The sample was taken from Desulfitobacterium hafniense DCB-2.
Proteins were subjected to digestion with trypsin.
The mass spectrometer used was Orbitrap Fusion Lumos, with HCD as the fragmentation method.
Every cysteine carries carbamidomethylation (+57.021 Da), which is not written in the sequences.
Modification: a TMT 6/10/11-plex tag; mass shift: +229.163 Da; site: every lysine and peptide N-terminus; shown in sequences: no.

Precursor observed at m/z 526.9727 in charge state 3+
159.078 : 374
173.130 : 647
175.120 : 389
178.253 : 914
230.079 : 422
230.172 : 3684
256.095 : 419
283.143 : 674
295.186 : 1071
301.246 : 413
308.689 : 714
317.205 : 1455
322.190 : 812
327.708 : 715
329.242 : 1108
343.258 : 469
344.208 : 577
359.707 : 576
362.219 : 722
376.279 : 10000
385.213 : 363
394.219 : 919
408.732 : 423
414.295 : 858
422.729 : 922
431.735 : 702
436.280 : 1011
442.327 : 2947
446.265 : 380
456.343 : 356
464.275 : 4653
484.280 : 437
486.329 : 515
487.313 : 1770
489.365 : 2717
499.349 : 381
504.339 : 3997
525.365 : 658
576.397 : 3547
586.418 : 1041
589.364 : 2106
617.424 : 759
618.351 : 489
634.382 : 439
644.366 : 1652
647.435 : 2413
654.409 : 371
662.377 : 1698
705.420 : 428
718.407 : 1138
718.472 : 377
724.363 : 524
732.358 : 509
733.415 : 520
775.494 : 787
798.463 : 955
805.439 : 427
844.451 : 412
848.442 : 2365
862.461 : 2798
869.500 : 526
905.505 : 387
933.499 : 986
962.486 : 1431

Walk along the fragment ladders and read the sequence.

Precursor record: m/z 526.9727 | charge 3+ | neutral mass 1577.896 Da.

y series, C-terminal residue first, counted from water plus a proton (19.018):
y1 376.279: +357.261 = K(+229.16)
y2 504.339: +128.060 = Q
y3 617.424: +113.085 = L/I
The whole peptide (MH+) lies 961.48 above the last y ion, matching a gap that this step does not resolve

Starting from a proton (1.007), the b series reads from the N-terminus:
b1 317.205: +316.198 = S with the terminal +229.16
b2 464.275: +147.070 = F
b4 662.377: +198.102 = a gap (could be P + T, in either order)
b5 733.415: +71.038 = A
b6 848.442: +115.027 = D
b7 962.486: +114.044 = N
Subtract the last b ion from the whole peptide (MH+, less water): 598.41 = a gap that this step does not resolve

Reading, N- to C-terminus: SF[198.102 Da]ADNLQK (unresolved stretches are given as masses). I and L are not distinguished.

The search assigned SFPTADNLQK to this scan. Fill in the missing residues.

PT accounts for the 198.102 gap (calc. 198.100).
The whole peptide comes to 1577.882 Da, against 1577.896 measured.

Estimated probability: 99%
Annotated peaks: {"230.172": "tag ion", "317.205": "b1", "376.279": "y1", "436.280": "a2", "446.265": "b2-H2O", "464.275": "b2", "486.329": "y2-H2O", "487.313": "y2-NH3", "504.339": "y2", "617.424": "y3", "634.382": "a4", "644.366": "b4-H2O", "662.377": "b4", "705.420": "a5", "733.415": "b5", "848.442": "b6", "962.486": "b7"}
Likely co-fragmented peptide: VLM(ox)ESGAASLK, charge 3, m/z 527.31; its peaks: b2 442.327, y2 489.365, y3 576.397, b3 589.364, y4 647.435, b4 718.407, y5 718.472, y6 775.494, b5 805.439, b6 862.461, b7 933.499